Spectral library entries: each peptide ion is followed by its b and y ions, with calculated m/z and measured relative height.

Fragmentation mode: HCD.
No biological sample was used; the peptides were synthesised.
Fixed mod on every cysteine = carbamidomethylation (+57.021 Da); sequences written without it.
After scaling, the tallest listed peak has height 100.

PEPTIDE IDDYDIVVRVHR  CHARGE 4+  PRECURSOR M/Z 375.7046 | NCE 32
mz 383.246 intensity 100 y_6++;
mz 175.119 intensity 54 y_1+;
mz 333.712 intensity 47 y_5++;
mz 439.788 intensity 41 y_7++;
mz 344.145 intensity 26 b_3+;
mz 497.301 intensity 26 y_8++;
mz 229.118 intensity 16 b_2+;
mz 578.833 intensity 14 y_9++;
mz 411.246 intensity 11 y_3+;
mz 622.235 intensity 6 b_5+;
mz 284.177 intensity 5 y_4++;
mz 312.178 intensity 5 y_2+;
mz 636.346 intensity 3 y_10++;
mz 507.209 intensity 2 b_4+

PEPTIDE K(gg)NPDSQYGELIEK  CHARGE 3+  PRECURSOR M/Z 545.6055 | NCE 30
mz 688.388 intensity 100 y_6+;
mz 851.451 intensity 67 y_7+;
mz 784.358 intensity 43 b_6+;
mz 357.188 intensity 30 b_2+;
mz 569.268 intensity 22 b_4+;
mz 502.324 intensity 20 y_4+;
mz 276.155 intensity 17 y_2+;
mz 639.814 intensity 14 y_11++;
mz 656.300 intensity 14 b_5+;
mz 389.239 intensity 13 y_3+;
mz 147.113 intensity 8 y_1+;
mz 328.654 intensity 8 b_5++;
mz 426.229 intensity 8 y_7++;
mz 285.138 intensity 6 b_4++;
mz 1066.542 intensity 6 y_9+;
mz 454.241 intensity 3 b_3+;
mz 979.509 intensity 3 y_8+;
mz 392.683 intensity 2 b_6++;
mz 1133.486 intensity 2 b_9+;
mz 1181.568 intensity 2 y_10+;
mz 1246.570 intensity 2 b_10+

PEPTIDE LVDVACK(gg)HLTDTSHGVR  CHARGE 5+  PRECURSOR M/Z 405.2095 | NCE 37
mz 331.209 intensity 100 y_3+;
mz 872.422 intensity 87 y_8+;
mz 656.347 intensity 83 y_6+;
mz 175.119 intensity 61 y_1+;
mz 468.268 intensity 59 y_4+;
mz 985.506 intensity 59 y_9+;
mz 771.374 intensity 56 y_7+;
mz 234.638 intensity 47 y_4++;
mz 555.300 intensity 45 y_5+;
mz 1122.565 intensity 34 y_10+;
mz 561.786 intensity 33 y_10++;
mz 328.677 intensity 24 y_6++;
mz 436.715 intensity 17 y_8++;
mz 213.160 intensity 16 b_2+;
mz 328.187 intensity 16 b_3+;
mz 278.154 intensity 14 y_5++;
mz 274.187 intensity 11 y_2+;
mz 489.914 intensity 11 b_12+++;
mz 734.367 intensity 8 b_12++;
mz 386.191 intensity 7 y_7++;
mz 762.870 intensity 5 y_12++;
mz 682.855 intensity 4 y_11++;
mz 798.389 intensity 4 y_13++;
mz 374.860 intensity 3 y_10+++